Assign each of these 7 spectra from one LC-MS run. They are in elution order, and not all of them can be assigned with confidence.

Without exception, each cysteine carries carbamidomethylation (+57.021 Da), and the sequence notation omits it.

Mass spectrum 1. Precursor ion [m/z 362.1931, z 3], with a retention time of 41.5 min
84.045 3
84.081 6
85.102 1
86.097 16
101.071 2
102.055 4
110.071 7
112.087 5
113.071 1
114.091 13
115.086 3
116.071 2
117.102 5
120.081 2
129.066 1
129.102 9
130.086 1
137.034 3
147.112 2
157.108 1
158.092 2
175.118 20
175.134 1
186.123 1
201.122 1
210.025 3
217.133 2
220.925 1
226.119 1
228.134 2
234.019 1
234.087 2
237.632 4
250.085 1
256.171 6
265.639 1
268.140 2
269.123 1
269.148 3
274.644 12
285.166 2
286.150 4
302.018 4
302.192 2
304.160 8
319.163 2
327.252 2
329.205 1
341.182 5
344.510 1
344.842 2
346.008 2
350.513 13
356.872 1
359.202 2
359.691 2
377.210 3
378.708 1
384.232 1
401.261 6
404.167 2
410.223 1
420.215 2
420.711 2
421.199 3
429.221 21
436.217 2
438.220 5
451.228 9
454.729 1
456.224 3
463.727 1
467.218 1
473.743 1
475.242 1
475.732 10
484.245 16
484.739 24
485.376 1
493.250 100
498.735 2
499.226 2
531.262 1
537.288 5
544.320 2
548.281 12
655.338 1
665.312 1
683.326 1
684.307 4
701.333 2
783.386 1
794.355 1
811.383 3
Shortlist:
- VQRH(+15.99)PFER, probability 90%
Modified residues: oxidation on H4
Elemental formula: C47H73N17O13
Calculated monoisotopic mass: 1083.5574 Da
Backbone bonds with an ion: 7 of 7
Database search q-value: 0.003
Observed mass: 1083.557 Da
Matched peaks: 84.045 -> immonium E-H2O, 101.071 -> immonium Q, 102.055 -> immonium E, 110.071 -> immonium H, 112.087 -> immonium R-NH3, 120.081 -> immonium F, 157.108 -> y1-H2O, 158.092 -> y1-NH3, 175.118 -> y1, 226.119 -> y3++, 228.134 -> b2, 265.639 -> y4-H2O++, 269.148 -> b4++, 274.644 -> y4++, 285.166 -> QR internal, 286.150 -> y2-H2O, 304.160 -> y2, 384.232 -> b3, 420.215 -> y6-H2O++, 420.711 -> y6-NH3++, 429.221 -> y6++, 438.220 -> QRH(+15.99) internal, 451.228 -> y3, 484.245 -> y7-H2O++, 484.739 -> y7-NH3++, 493.250 -> y7++, 537.288 -> b4, 548.281 -> y4, 683.326 -> y5-H2O, 684.307 -> y5-NH3, 701.333 -> y5

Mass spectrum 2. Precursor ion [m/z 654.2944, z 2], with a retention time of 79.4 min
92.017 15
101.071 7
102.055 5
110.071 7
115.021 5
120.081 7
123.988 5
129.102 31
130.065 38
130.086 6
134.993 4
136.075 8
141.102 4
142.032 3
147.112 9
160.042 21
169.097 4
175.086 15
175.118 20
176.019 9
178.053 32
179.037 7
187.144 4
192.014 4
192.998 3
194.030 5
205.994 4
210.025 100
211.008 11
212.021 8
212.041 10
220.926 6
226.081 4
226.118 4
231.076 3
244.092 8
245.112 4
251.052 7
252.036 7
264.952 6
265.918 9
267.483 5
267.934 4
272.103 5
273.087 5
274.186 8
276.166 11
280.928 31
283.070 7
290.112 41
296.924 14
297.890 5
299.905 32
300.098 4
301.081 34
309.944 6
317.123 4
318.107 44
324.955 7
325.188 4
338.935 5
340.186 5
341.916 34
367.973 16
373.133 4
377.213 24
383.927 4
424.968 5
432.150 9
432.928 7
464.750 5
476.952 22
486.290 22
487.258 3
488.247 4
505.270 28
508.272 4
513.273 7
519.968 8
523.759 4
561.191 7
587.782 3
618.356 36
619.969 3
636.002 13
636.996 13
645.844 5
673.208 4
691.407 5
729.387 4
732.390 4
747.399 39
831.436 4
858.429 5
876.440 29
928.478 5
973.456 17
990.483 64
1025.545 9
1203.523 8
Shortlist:
- DW(+15.99)NEELQTTR, probability 75%
Observed mass: 1306.574 Da
Matched peaks: 101.071 -> immonium Q, 102.055 -> immonium E, 175.118 -> y1, 276.166 -> y2, 290.112 -> a2, 300.098 -> b2-H2O, 318.107 -> b2, 373.133 -> NEE internal, 377.213 -> y3, 432.150 -> b3, 487.258 -> y4-H2O, 488.247 -> y4-NH3, 505.270 -> y4, 561.191 -> b4, 587.782 -> y9-H2O++, 618.356 -> y5, 673.208 -> b5-NH3, 729.387 -> y6-H2O, 747.399 -> y6, 858.429 -> y7-H2O, 876.440 -> y7, 973.456 -> y8-NH3, 990.483 -> y8

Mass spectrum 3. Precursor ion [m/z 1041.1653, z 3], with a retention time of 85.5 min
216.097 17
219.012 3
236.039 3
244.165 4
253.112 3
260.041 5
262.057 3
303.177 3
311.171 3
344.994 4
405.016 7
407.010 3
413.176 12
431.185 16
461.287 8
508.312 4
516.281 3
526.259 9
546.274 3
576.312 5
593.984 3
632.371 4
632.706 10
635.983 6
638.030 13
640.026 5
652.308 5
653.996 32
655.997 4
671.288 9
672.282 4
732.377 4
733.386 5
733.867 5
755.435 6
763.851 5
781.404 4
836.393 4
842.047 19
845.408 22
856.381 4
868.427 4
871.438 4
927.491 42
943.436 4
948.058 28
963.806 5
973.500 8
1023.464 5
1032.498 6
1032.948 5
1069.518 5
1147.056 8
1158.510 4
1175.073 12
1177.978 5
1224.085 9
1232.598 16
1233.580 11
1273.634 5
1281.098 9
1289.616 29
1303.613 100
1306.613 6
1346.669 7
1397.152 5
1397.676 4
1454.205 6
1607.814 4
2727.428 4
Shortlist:
- NTNTINN(+0.98)GTQQQAQSMTTTIKPGDDWKK, probability 75%
- NTNTINNGTQQ(+0.98)QAQSMTTTIKPGDDWKK, probability 5%
- NTNTINNGTQQQ(+0.98)AQSMTTTIKPGDDWKK, probability 5%
Localization is not certain.
Protein's organism: Homo sapiens
Observed mass: 3120.474 Da
Matched peaks (top candidate): 216.097 -> b2, 413.176 -> b4-H2O, 431.185 -> b4, 461.287 -> y3, 526.259 -> b5-H2O, 576.312 -> y4, 845.408 -> y7, 868.427 -> y15++, 973.500 -> y8, 1175.073 -> y21++, 1224.085 -> y22-NH3++, 1232.598 -> y22++, 1281.098 -> y23-NH3++, 1289.616 -> y23++, 1607.814 -> y14

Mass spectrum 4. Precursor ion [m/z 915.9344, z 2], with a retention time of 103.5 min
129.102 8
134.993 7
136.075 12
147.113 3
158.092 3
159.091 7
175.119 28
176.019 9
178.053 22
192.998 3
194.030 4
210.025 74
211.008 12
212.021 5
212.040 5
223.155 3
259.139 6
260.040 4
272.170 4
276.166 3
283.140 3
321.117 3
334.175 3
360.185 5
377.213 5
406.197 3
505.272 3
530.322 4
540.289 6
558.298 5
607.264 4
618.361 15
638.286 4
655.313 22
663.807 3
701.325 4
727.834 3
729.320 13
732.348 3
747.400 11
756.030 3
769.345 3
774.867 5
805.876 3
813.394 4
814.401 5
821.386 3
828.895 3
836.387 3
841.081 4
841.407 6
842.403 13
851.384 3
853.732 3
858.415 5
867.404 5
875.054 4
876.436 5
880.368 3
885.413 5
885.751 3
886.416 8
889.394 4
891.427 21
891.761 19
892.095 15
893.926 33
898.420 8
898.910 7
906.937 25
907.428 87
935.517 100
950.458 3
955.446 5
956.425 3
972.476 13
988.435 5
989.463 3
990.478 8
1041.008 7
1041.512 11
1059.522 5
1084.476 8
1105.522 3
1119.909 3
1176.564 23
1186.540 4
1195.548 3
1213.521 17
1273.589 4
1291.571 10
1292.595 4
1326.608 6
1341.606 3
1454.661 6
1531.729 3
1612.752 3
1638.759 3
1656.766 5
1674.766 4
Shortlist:
- PGQTRDWNEELQTTR, probability 90%
Modified residues: none
Elemental formula: C76H119N25O28
Calculated monoisotopic mass: 1829.8656 Da
Backbone bonds with an ion: 12 of 14
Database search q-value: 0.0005
Observed mass: 1829.854 Da
Cleavage: one end was not made by the enzyme
Matched peaks: 158.092 -> y1-NH3, 159.091 -> immonium W, 175.119 -> y1, 259.139 -> y2-NH3, 276.166 -> y2, 283.140 -> b3, 360.185 -> y3-NH3, 377.213 -> y3, 505.272 -> y4, 540.289 -> b5, 607.264 -> b10++, 618.361 -> y5, 638.286 -> b6-NH3, 655.313 -> b6, 663.807 -> b11++, 727.834 -> b12++, 747.400 -> y6, 769.345 -> b13-H2O++, 774.867 -> y12++, 867.404 -> y14++, 876.436 -> y7, 906.937 -> parent-H2O++, 907.428 -> parent-NH3++, 955.446 -> b8, 972.476 -> y8-H2O, 990.478 -> y8, 1084.476 -> b9, 1176.564 -> y9, 1213.521 -> b10, 1273.589 -> y10-H2O, 1291.571 -> y10, 1326.608 -> b11, 1454.661 -> b12, 1531.729 -> y12-NH3, 1638.759 -> b14-H2O, 1656.766 -> b14

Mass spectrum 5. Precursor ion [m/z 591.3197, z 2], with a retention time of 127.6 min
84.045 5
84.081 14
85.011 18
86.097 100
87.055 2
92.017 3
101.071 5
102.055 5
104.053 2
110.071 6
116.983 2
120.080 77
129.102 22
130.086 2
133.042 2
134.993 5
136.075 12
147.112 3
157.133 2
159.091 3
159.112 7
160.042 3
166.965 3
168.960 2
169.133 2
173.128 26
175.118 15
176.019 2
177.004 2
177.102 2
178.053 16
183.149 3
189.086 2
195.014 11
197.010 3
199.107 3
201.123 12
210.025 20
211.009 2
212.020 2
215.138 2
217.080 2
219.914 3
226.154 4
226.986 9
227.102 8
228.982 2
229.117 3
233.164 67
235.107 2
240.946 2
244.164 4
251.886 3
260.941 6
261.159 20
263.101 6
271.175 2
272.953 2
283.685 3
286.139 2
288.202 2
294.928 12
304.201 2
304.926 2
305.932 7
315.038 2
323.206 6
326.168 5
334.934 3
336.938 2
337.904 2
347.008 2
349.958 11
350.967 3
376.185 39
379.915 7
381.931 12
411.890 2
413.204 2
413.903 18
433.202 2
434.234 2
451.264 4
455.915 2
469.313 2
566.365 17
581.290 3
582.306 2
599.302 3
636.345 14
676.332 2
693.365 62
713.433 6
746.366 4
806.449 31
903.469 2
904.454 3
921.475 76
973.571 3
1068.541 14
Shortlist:
- LFDLGGQYLR, probability 99%
Modified residues: none
Elemental formula: C55H84N14O15
Calculated monoisotopic mass: 1180.6241 Da
Backbone bonds with an ion: 8 of 9
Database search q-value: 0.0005
Observed mass: 1180.625 Da
Cleavage: one end was not made by the enzyme
Matched peaks: 84.045 -> immonium Q-NH3, 86.097 -> immonium L/I, 101.071 -> immonium Q, 120.080 -> immonium F, 136.075 -> immonium Y, 175.118 -> y1, 201.123 -> DL-CO internal, 229.117 -> DL internal, 233.164 -> a2, 235.107 -> FD-CO internal, 261.159 -> b2, 263.101 -> FD internal, 271.175 -> y2-NH3, 286.139 -> DLG internal, 288.202 -> y2, 376.185 -> b3, 434.234 -> y3-NH3, 451.264 -> y3, 582.306 -> parent-H2O++, 636.345 -> y5, 676.332 -> y6-NH3, 693.365 -> y6, 806.449 -> y7, 903.469 -> y8-H2O, 904.454 -> y8-NH3, 921.475 -> y8, 1068.541 -> y9

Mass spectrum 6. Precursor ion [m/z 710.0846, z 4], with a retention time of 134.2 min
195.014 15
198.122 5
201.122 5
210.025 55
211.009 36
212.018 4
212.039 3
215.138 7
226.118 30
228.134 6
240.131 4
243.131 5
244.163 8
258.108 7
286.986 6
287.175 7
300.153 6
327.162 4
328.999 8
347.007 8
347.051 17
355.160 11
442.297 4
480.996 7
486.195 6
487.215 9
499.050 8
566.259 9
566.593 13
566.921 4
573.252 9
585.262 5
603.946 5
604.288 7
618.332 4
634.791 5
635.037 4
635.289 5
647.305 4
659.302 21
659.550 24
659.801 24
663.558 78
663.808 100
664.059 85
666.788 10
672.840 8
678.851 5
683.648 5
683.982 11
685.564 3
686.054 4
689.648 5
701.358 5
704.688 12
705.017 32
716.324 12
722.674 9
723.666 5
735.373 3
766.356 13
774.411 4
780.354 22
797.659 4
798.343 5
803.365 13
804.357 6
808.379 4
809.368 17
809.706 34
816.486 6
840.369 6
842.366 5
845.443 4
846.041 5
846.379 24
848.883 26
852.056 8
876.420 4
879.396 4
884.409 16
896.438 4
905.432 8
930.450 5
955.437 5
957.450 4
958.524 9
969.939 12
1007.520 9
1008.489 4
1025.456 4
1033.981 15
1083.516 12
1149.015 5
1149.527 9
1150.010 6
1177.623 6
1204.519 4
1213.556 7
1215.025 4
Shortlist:
- VSPQEMVQEIHQVLMDREDTCHR, probability 99%
Modified residues: only the fixed ones
Elemental formula: C116H189N37O40S3
Calculated monoisotopic mass: 2836.3055 Da
Backbone bonds with an ion: 14 of 22
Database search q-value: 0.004
Observed mass: 2836.309 Da
Cleavage: one end was not made by the enzyme
Matched peaks: 355.160 -> PQE internal, 487.215 -> y7++, 566.259 -> y13+++, 566.593 -> y13+++ isotope, 573.252 -> y4, 603.946 -> y14+++, 663.558 -> y21++++, 663.808 -> y21++++ isotope, 664.059 -> y21++++ 2nd isotope, 666.788 -> y10++, 689.648 -> y16+++, 716.324 -> y11++, 722.674 -> y17+++, 766.356 -> y18+++, 780.354 -> y12++, 809.368 -> y19+++, 809.706 -> y19+++ isotope, 840.369 -> y13-NH3++, 848.883 -> y13++, 852.056 -> y20+++, 884.409 -> y21+++, 896.438 -> y14-H2O++, 905.432 -> y14++, 969.939 -> y15++, 1025.456 -> y16-NH3++, 1033.981 -> y16++, 1083.516 -> y17++, 1149.015 -> y18++, 1149.527 -> y18++ isotope, 1213.556 -> y19++

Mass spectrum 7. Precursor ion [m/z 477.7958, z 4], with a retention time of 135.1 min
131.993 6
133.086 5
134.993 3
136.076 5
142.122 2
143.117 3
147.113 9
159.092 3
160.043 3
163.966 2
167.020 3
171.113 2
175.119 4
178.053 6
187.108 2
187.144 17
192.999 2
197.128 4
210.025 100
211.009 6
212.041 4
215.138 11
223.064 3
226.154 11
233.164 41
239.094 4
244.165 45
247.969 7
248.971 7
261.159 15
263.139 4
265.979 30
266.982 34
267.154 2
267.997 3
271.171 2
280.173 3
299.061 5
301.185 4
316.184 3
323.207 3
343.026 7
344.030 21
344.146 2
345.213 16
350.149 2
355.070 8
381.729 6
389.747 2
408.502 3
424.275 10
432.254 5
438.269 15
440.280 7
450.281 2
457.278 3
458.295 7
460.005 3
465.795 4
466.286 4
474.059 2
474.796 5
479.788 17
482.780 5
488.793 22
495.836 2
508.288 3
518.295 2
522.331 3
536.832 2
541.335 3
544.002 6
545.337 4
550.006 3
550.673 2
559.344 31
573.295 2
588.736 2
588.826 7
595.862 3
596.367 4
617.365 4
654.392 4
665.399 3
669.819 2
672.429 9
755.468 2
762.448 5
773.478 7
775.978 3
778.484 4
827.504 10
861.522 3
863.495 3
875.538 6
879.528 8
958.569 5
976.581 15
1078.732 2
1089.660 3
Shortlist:
- IFPPKPKDVLTITLTPK, probability 99%
Modified residues: none
Elemental formula: C92H154N20O23
Calculated monoisotopic mass: 1907.1496 Da
Backbone bonds with an ion: 9 of 16
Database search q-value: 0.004
Observed mass: 1907.154 Da
Cleavage: one end was not made by the enzyme
Matched peaks: 147.113 -> y1, 226.154 -> y2-H2O, 233.164 -> a2, 244.165 -> y2, 261.159 -> b2, 271.171 -> y5-H2O++, 280.173 -> y5++, 316.184 -> TIT internal, 323.207 -> PPK internal, 345.213 -> y3, 458.295 -> y4, 541.335 -> y5-H2O, 550.006 -> y15+++, 559.344 -> y5, 665.399 -> PKPKDV internal, 672.429 -> y6, 755.468 -> y7-H2O, 773.478 -> y7, 775.978 -> y14++

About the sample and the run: Species in the dataset: Homo sapiens and Mus musculus. enzyme=trypsin. Run on Q Exactive.